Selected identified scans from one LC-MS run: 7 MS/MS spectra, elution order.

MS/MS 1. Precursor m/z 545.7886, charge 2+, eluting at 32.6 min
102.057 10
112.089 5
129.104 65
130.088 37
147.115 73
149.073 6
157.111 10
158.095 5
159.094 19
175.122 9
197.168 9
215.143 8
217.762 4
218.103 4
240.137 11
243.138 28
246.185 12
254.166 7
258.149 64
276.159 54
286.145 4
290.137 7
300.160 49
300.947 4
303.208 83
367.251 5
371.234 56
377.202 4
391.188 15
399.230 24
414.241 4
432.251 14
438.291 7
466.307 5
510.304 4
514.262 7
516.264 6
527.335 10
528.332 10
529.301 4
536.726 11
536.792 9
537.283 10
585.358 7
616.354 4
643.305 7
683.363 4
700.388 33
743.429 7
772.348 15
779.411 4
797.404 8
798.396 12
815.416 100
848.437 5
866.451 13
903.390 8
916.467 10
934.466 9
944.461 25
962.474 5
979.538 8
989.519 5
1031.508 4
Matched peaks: y1 +K at 147.115, y2 +E at 276.159, y3 +D at 391.188, y8 at 934.466, b2 +RP at 254.166, b3 +L at 367.251, b4 +A at 438.291, b5 +F at 585.358, b6 +D at 700.388, b7 +D at 815.416, b8 +E at 944.461, y1-H2O at 129.104, y1-NH3 at 130.088, y2-H2O at 258.149, b6-NH3 at 683.363, b7-H2O at 797.404, b7-NH3 at 798.396, a8 at 916.467, imm. E at 102.057, imm. R-NH3 at 112.089
Call: RPLAFDDEK (prob. 0.99)

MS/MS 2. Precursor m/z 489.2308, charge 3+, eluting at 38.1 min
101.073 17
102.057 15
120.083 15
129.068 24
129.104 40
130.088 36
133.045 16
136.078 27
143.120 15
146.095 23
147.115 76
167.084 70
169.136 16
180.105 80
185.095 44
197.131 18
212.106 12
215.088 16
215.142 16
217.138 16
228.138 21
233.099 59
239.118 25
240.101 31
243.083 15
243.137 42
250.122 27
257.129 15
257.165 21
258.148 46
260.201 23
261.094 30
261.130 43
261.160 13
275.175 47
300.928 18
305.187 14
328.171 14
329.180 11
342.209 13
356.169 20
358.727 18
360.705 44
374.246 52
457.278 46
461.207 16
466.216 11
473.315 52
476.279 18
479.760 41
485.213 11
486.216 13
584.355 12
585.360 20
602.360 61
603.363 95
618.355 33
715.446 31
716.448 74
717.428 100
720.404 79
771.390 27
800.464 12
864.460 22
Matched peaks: y1 +K at 147.115, y6 at 771.390, y7^2 +C[Carbamidomethyl] at 466.216, y1-NH3 at 130.088, y2-H2O at 258.148, a2 at 250.122, imm. F at 120.083, imm. Y at 136.078
Call: NYSGLC[Carbamidomethyl]PFHNEK (prob. 0.90)

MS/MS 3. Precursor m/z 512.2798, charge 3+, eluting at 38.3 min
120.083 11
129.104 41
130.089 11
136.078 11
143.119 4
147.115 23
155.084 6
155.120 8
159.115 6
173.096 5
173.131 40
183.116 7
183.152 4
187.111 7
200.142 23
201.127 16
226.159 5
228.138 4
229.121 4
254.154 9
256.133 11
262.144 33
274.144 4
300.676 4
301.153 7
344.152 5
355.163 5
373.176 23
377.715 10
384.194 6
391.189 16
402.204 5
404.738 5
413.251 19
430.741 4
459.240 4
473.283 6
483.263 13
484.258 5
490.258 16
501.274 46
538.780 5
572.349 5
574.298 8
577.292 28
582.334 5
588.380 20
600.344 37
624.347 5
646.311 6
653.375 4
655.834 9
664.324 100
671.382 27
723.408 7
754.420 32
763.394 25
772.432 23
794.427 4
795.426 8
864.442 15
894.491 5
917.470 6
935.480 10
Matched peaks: y1 +K at 147.115, y2 +D at 262.144, y3 +E at 391.189, y4 +V at 490.258, y5 +S at 577.292, y6 +S at 664.324, y7 +V at 763.394, y8 +T at 864.442, y9 +A at 935.480, b3 +KGD at 301.153, b4 +T at 402.204, b5 +V at 501.274, b6 +V at 600.344, b6^2 at 300.676, b7 +A at 671.382, b8 +T at 772.432, y1-H2O at 129.104, y1-NH3 at 130.089, y3-H2O at 373.176, y6-H2O at 646.311, y9-H2O at 917.470, y9-H2O^2 at 459.240, b4-H2O at 384.194, b5-H2O at 483.263, b6-H2O at 582.334, b7-H2O at 653.375, b8-H2O at 754.420, b8-H2O^2 at 377.715, a6 at 572.349, internal AT-H2O at 155.084, internal VS-CO at 159.115, internal AT at 173.096, internal TV-CO at 173.131, internal TV-H2O at 183.116, internal VS at 187.111, internal TV at 201.127, internal VE at 229.121, internal VSS-H2O at 256.133, internal VSS at 274.144, internal VED at 344.152
Call: KGDTVVATVSSVEDK (prob. 0.99)

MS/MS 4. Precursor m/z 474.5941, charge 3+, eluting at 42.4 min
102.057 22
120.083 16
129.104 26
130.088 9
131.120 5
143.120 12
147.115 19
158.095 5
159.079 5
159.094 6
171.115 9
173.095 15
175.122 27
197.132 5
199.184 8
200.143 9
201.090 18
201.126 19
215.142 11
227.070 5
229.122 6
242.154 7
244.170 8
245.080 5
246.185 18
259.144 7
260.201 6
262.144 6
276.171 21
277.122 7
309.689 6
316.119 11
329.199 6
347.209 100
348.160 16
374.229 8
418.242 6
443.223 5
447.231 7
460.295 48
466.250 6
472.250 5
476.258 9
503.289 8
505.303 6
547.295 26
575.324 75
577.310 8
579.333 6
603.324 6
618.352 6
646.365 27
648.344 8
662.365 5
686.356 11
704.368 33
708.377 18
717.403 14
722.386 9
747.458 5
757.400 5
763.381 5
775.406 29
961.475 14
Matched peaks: y1 +K at 147.115, y2 +I at 260.201, y9^2 at 547.295, b2 +TG at 159.079, y1-H2O at 129.104, y1-NH3 at 130.088, a3 at 244.170, imm. W at 159.094
Call: TGIGQSTISMWIK (prob. 0.90)
Likely interfering peptide: AKFEAVAEDIATR (3+), giving y1 at 175.122, b2 at 200.143, y2 at 276.171, y3 at 347.209, y4 at 460.295, b4 at 476.258, y5 at 575.324, b6 at 646.365, y6 at 704.368, b7 at 717.403, y7 at 775.406, b9 at 961.475

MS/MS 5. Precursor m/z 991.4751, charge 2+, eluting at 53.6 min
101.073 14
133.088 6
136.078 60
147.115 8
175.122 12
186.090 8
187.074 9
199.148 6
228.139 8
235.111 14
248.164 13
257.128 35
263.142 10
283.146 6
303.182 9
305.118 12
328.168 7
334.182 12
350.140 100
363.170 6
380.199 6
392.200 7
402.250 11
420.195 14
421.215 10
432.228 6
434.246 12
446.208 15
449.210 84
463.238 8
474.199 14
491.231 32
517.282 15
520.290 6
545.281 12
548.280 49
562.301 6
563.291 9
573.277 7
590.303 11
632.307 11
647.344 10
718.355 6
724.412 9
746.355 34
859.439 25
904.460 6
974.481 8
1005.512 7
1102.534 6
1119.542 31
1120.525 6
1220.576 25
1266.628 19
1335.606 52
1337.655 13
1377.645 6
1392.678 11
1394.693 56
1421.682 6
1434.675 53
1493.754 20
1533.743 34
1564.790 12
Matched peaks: y1 +R at 175.122, y2 +Q at 303.182, y3 +V at 402.250, y4 +D at 517.282, y5 +D at 632.307, y6 +N at 746.355, y7 +L at 859.439, y10 +TEM at 1220.576, y11 +D at 1335.606, y12 +V at 1434.675, y13 +V at 1533.743, b2 +DA at 187.074, b3 +Y at 350.140, b4 +V at 449.210, b5 +V at 548.280, b6 +V at 647.344, a4 at 421.215, internal VV at 199.148, internal LN at 228.139, internal AY at 235.111, internal YV at 263.142, internal AYV at 334.182, imm. Q at 101.073, imm. Y at 136.078
Call: DAYVVVDTEMLNDDVQR (prob. 0.99)

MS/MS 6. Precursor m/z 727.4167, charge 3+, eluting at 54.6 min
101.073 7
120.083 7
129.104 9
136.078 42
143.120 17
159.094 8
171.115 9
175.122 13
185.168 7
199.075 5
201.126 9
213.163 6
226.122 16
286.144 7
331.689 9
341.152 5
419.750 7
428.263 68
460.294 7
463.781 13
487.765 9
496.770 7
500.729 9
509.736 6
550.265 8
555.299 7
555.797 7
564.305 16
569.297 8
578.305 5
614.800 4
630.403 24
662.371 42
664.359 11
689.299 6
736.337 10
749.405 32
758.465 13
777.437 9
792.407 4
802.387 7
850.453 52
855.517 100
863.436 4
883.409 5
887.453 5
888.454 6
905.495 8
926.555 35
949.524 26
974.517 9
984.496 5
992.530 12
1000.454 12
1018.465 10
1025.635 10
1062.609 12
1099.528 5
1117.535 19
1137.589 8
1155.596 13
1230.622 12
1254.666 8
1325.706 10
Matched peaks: y1 +R at 175.122, y4 +SVV at 460.294, y6 +GL at 630.403, y7 +Q at 758.465, y8 +P at 855.517, y8^2 at 428.263, y9 +A at 926.555, y9^2 at 463.781, y10 +V at 1025.635, b2 +IG at 171.115, b3 +D at 286.144, b8 at 777.437, b9 +Q at 905.495, b10 +S at 992.530, b10^2 at 496.770, b11 +Y at 1155.596, b11^2 at 578.305, b12 +V at 1254.666, b13 +A at 1325.706, y8-NH3^2 at 419.750, b10-H2O at 974.517, b10-H2O^2 at 487.765, b11-H2O at 1137.589, b11-H2O^2 at 569.297, a2 at 143.120, internal LS at 201.126, internal PQ at 226.122, imm. Q at 101.073, imm. Y at 136.078
Call: IGDIGHAIQSYVAPQGLSVVR (prob. 0.90)

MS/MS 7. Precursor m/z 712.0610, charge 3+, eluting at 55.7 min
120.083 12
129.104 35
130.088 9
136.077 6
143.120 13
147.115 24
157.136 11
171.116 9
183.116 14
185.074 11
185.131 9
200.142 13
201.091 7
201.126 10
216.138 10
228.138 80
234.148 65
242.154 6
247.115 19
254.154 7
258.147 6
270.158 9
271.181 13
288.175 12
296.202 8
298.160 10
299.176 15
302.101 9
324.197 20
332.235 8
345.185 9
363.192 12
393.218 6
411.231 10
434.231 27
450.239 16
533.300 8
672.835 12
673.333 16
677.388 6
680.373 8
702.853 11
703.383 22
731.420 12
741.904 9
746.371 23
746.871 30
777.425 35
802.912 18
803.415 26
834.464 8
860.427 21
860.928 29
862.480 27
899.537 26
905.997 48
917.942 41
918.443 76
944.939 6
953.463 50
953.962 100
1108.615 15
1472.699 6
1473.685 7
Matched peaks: y1 +K at 147.115, y3 +GK at 332.235, y8 at 899.537, y11^2 +YYK at 677.388, y12^2 +E at 741.904, y13^2 +A at 777.425, y15^2 +GI at 862.480, y16^2 +S at 905.997, b3 +[Gln->pyro-Glu]-QVI at 324.197, b4 +S at 411.231, y1-H2O at 129.104, y1-NH3 at 130.088, b4-H2O at 393.218, b5-H2O at 450.239, a2 at 183.116, a3 at 296.202, internal GIA at 242.154, internal ISG at 258.147, imm. Y at 136.077
Call: [Gln->pyro-Glu]-QVISGIAEYYKPEDLIGKK (prob. 0.90)

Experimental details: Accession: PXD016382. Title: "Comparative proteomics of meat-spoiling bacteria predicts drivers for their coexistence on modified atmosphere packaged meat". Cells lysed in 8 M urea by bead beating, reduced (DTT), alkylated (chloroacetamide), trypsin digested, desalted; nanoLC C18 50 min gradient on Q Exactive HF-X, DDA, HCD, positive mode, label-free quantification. Experimental condition: material: bacterial cells; medium: meat simulation medium; time: exponential growth phase. The proteins were cleaved with trypsin. MS/MS on Q Exactive HF-X, fragmentation by HCD.